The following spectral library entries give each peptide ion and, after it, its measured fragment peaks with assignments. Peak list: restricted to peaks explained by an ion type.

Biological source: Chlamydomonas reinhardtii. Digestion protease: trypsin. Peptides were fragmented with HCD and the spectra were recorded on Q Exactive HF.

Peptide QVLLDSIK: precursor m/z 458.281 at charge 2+
m/z 101.072 I 150 a1
m/z 129.102 I 502 y1-H2O
m/z 130.087 I 535 y1-NH3
m/z 147.113 I 1000 y1
m/z 199.181 I 353 internal LL-CO
m/z 200.139 I 761 a2
m/z 203.067 I 58 internal DS
m/z 210.124 I 494 b2-H2O
m/z 211.107 I 125 b2-NH3
m/z 227.175 I 210 internal LL
m/z 228.134 I 166 b2
m/z 229.118 I 72 internal LD
m/z 260.197 I 270 y2
m/z 298.140 I 209 internal LDS-H2O
m/z 316.151 I 198 internal LDS
m/z 323.208 I 229 b3-H2O
m/z 324.189 I 125 b3-NH3
m/z 342.203 I 156 internal LLD
m/z 344.716 I 62 y6^2
m/z 347.229 I 554 y3
m/z 429.235 I 207 internal LLDS
m/z 436.291 I 76 b4-H2O
m/z 444.245 I 97 y4-H2O
m/z 449.274 I 772 p-H2O^2
m/z 462.256 I 863 y4
m/z 551.318 I 327 b5-H2O
m/z 575.340 I 944 y5
m/z 638.350 I 349 b6-H2O
m/z 688.424 I 832 y6
m/z 787.494 I 118 y7
Conf.: confident, 99%

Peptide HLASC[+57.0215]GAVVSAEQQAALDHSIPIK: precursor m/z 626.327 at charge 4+
m/z 101.071 I 100 immonium Q
m/z 102.055 I 75 immonium E
m/z 110.072 I 167 immonium H
m/z 129.066 I 75 internal GA
m/z 129.102 I 124 y1-H2O
m/z 130.086 I 127 y1-NH3
m/z 131.081 I 121 internal AS-CO
m/z 147.113 I 304 y1
m/z 159.077 I 167 internal AS
m/z 159.113 I 65 internal VS-CO
m/z 169.097 I 70 internal VS-H2O
m/z 183.149 I 179 internal IP-CO
m/z 187.108 I 78 internal VS
m/z 201.088 I 75 internal AE
m/z 211.144 I 149 internal IP
m/z 223.155 I 104 a2
m/z 240.098 I 196 internal EQ-H2O
m/z 251.150 I 197 b2
m/z 257.124 I 97 internal QQ
m/z 258.108 I 92 internal EQ
m/z 260.197 I 63 y2
m/z 288.119 I 100 internal SAE
m/z 304.177 I 77 b3-H2O
m/z 313.639 I 119 b6^2
m/z 322.188 I 69 b3
m/z 349.158 I 192 b7^2
m/z 357.249 I 773 y3
m/z 416.178 I 61 internal SAEQ
m/z 470.334 I 55 y4
m/z 557.366 I 57 y5
m/z 651.861 I 89 y12-H2O^2
m/z 669.312 I 159 a7
m/z 679.295 I 70 b7-H2O
m/z 694.426 I 113 y6
m/z 697.308 I 1000 b7
m/z 725.391 I 56 y13^2
m/z 760.908 I 62 y14^2
m/z 768.380 I 109 a8
m/z 796.377 I 587 b8
m/z 804.426 I 140 y15^2
m/z 809.451 I 138 y7
m/z 853.954 I 59 y16^2
m/z 922.541 I 117 y8
m/z 993.572 I 183 y9
m/z 1064.611 I 219 y10
m/z 1192.668 I 99 y11
Conf.: confident, 99%

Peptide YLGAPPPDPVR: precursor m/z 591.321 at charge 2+
m/z 129.066 I 47 internal GA
m/z 136.076 I 1000 immonium Y
m/z 141.102 I 127 internal AP-CO
m/z 169.097 I 76 internal AP
m/z 171.113 I 60 internal LG
m/z 175.118 I 157 y1
m/z 195.113 I 66 internal PP
m/z 242.150 I 85 internal LGA
m/z 249.160 I 849 a2
m/z 277.154 I 410 b2
m/z 292.163 I 77 y5^2
m/z 334.176 I 726 b3
m/z 340.690 I 461 y6^2
m/z 371.240 I 824 y3
m/z 377.218 I 133 a4
m/z 389.216 I 387 y7^2
m/z 405.213 I 58 b4
m/z 407.191 I 96 internal PPPD
m/z 566.292 I 366 y5-NH3
m/z 583.318 I 185 y5
m/z 680.372 I 213 y6
m/z 760.395 I 74 y7-NH3
m/z 777.425 I 933 y7
m/z 848.461 I 47 y8
m/z 905.482 I 404 y9
Conf.: confident, 99%